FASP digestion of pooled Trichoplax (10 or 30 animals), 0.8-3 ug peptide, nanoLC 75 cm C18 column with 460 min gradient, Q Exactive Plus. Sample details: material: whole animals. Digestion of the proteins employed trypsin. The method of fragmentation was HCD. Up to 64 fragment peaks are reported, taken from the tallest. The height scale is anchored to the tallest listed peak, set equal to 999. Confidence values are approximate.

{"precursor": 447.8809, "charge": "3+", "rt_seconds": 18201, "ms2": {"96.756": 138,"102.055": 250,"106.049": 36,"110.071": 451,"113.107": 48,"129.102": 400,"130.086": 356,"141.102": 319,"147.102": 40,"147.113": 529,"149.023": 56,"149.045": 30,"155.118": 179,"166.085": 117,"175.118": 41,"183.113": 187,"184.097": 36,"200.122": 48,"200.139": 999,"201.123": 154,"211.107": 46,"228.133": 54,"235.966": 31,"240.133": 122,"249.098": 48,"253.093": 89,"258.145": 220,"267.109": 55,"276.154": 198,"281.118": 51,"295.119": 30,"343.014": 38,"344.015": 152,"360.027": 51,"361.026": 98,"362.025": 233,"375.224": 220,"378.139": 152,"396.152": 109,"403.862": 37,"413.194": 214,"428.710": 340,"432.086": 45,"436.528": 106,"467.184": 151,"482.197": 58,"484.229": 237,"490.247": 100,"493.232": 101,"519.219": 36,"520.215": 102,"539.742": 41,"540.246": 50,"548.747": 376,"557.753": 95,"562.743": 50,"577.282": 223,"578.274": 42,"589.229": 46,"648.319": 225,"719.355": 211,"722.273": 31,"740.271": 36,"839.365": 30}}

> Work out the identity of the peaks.
mz,ion
147.113,y1
276.154,y2
375.224,y3
490.247,y4
577.282,y5
648.319,y6
719.355,y7
428.710,y8++
493.232,y9++
557.753,y10++
228.133,b2
129.102,y1-H2O
130.086,y1-NH3
258.145,y2-H2O
484.229,y9-H2O++
548.747,y10-H2O++
211.107,b2-NH3
200.139,a2
249.098,internal-EH-H2O
267.109,internal-EH
378.139,internal-EEH-H2O
396.152,internal-EEH
467.184,internal-EEHA
102.055,immonium E
110.071,immonium H

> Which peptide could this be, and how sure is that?
NIEEHAASDVEK (0.99)